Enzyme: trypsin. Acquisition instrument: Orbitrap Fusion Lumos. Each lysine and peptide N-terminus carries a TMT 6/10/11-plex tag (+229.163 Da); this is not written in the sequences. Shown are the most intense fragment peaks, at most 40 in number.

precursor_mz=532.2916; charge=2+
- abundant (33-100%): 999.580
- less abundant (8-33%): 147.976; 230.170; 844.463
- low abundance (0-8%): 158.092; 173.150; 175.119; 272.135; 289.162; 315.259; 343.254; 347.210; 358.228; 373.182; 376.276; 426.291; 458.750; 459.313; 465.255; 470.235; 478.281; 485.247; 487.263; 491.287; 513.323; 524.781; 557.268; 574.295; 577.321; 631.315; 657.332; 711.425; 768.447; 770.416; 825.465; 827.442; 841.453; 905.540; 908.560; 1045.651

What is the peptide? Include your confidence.
- LM[+15.9949]SPTGGR (confident)

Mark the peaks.
y1 175.12
y3 289.16
y5 487.26
y6 574.30
b1 343.25
b3 577.32
y1-NH3 158.09
y3-NH3 272.14
y4-NH3 373.18
y5-NH3 470.24
y6-NH3 557.27
y7-CH4SO 657.33
b2-CH4SO 426.29
b3-CH4SO 513.32
b5-CH4SO 711.43
b6-CH4SO 768.45
b7-CH4SO 825.47
a1 315.26
intact tag 230.17

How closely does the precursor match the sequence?
The m/z calculates to 532.2920, so the error is -0.8 ppm.

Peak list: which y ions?
y1, y3, y5 and y6.

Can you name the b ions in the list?
b1 and b3.

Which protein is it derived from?
SEC24 homolog B, COPII coat complex component (SEC24B, A0A8C0TJA7), residues 790 to 797; it is shared, with other genes numbering 1.